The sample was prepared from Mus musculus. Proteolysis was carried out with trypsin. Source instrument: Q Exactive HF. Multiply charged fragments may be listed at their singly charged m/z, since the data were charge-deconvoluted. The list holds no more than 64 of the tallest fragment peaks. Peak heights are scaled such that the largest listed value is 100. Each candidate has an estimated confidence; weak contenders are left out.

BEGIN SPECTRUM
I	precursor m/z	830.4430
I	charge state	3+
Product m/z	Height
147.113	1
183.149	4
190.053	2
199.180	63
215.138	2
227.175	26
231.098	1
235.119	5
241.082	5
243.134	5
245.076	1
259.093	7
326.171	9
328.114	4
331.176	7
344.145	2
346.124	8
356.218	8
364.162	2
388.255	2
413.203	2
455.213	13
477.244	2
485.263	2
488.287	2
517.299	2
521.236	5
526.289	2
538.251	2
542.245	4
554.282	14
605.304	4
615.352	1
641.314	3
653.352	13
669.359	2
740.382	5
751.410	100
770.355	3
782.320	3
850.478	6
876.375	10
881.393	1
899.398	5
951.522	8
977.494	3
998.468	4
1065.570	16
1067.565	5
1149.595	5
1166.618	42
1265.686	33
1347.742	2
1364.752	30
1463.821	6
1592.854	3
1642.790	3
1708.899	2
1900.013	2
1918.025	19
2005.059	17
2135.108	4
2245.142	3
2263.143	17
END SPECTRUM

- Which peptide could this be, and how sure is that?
  LIEESPIDEVVVTNTVPHELQK [0.99]

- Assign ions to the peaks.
  m/z 147.113: y1
m/z 199.180: a2
m/z 215.138: IE-CO internal
m/z 227.175: b2
m/z 231.098: EE-CO internal
m/z 235.119: PH internal
m/z 241.082: EE-H2O internal
m/z 243.134: IE internal
m/z 245.076: DE internal
m/z 259.093: EE internal
m/z 326.171: PID internal
m/z 328.114: EES-H2O internal
m/z 344.145: DEV internal
m/z 346.124: EES internal
m/z 356.218: b3
m/z 364.162: PHE internal
m/z 388.255: y3
m/z 413.203: SPID internal
m/z 455.213: PIDE internal
m/z 477.244: PHEL internal
m/z 485.263: b4
m/z 517.299: y4
m/z 554.282: b5-H2O
m/z 605.304: PHELQ internal
m/z 653.352: PIDEVV internal
m/z 751.410: y6
m/z 850.478: y7
m/z 951.522: y8
m/z 1065.570: y9
m/z 1149.595: y10-NH3
m/z 1166.618: y10
m/z 1265.686: y11
m/z 1364.752: y12
m/z 1463.821: y13
m/z 1592.854: y14
m/z 1900.013: y17-H2O
m/z 1918.025: y17
m/z 2005.059: y18
m/z 2245.142: y20-H2O
m/z 2263.143: y20

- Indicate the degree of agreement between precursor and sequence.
  Against the calculated m/z of 830.4426, the error is +0.4 ppm.